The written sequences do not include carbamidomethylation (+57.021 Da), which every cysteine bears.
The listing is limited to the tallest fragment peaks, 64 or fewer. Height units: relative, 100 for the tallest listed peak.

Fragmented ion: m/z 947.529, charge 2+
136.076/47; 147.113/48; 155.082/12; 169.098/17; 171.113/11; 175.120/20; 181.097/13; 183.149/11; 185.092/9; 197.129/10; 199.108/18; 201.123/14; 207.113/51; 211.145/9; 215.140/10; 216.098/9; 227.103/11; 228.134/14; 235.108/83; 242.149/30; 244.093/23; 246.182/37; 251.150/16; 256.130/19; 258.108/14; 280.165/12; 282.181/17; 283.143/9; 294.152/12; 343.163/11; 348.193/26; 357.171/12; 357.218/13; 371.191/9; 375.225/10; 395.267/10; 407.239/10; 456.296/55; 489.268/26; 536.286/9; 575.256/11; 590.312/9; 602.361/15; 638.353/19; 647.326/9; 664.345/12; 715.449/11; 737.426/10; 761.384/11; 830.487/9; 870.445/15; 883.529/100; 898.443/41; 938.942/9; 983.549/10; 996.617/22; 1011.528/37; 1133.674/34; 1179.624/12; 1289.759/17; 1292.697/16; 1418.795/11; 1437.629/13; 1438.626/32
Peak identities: imm Y at 136.076 | y1 at 147.113 | int. PA at 169.098 | int. LP-CO at 183.149 | a2 at 207.113 | int. LP at 211.145 | int. NE-CO at 216.098 | int. LN at 228.134 | b2 at 235.108 | int. LQ at 242.149 | int. NE at 244.093 | y2 at 246.182 | int. HL at 251.150 | int. QE at 258.108 | int. LPA at 282.181 | int. NEV at 343.163 | b3 at 348.193 | y3-H2O at 357.218 | int. LQE at 371.191 | y3 at 375.225 | int. LPAL at 395.267 | int. GVHL at 407.239 | y4 at 489.268 | b11²⁺ at 590.312 | int. PALLNE at 638.353 | b7 at 761.384 | a8 at 870.445 | y8 at 883.529 | b8 at 898.443 | y9 at 996.617 | b9 at 1011.528 | y10 at 1133.674 | b11 at 1179.624 | y12 at 1289.759 | b12 at 1292.697 | y13 at 1418.795
Peptide call: AYLQEGVHLPALLNEVK, probability 99%
Share of listed intensity explained: 69% | Protein match: Proton-coupled zinc antiporter SLC30A9, mitochondrial (slc-30a9, Q3V5J4) | Location: 430-446 | Organism: Caenorhabditis elegans | Neutral mass: 1893.043 Da | Residues whose order the peaks leave open: A1-Y2, G6-V7, P10-A11

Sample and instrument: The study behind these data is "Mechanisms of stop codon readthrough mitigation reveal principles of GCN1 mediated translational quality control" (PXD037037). The study's record names Caenorhabditis elegans and Homo sapiens. Digest: trypsin. Acquired on Q Exactive HF with HCD.